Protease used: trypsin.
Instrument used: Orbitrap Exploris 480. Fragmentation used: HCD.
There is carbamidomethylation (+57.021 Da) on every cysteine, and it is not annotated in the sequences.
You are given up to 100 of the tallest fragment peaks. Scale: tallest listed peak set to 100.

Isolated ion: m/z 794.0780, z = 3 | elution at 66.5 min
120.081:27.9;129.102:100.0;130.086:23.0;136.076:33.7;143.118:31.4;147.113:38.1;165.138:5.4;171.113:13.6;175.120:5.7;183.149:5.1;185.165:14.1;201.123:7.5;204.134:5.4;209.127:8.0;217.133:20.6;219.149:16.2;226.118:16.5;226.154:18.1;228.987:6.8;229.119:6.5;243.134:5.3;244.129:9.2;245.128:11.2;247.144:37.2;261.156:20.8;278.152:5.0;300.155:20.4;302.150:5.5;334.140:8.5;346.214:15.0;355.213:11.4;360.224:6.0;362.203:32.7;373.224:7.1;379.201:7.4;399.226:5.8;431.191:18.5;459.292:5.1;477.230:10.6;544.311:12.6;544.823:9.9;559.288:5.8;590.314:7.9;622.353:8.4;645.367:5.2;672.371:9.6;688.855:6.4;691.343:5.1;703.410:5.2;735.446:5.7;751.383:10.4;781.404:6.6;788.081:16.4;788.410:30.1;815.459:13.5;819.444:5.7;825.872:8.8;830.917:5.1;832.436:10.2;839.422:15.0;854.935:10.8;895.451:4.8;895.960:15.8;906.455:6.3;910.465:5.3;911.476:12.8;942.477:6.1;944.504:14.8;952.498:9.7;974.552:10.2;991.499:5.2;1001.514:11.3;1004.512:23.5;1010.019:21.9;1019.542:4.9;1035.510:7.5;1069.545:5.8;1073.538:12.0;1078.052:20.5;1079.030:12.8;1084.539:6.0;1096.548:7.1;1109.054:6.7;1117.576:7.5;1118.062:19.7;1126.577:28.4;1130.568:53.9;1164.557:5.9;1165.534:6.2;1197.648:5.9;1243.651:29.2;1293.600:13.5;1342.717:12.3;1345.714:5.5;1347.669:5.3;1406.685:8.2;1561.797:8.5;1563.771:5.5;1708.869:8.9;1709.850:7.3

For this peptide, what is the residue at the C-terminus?
Lysine, i.e. K.

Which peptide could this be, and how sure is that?
VAEVVAHELAHQWFGN[+0.9840]LVTMK, 0.95

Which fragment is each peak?
120.08 imm(F), 129.10 y1-H2O, 130.09 y1-NH3, 143.12 a2, 147.11 y1, 171.11 b2, 278.15 y2, 300.16 b3, 379.20 y3, 399.23 b4, 788.08 precursor-H2O+++, 788.41 precursor-NH3+++, 895.45 b16++, 906.46 y15++, 910.47 y8, 991.50 y17++, 1001.51 b18++, 1019.54 b10, 1096.55 y9, 1109.05 b20-NH3++, 1117.58 b20++

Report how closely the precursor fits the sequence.
The error is +3.2 ppm, given a calculated m/z of 794.0755.

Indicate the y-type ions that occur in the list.
y1, y2, y3, y8, y9, y15 and y17.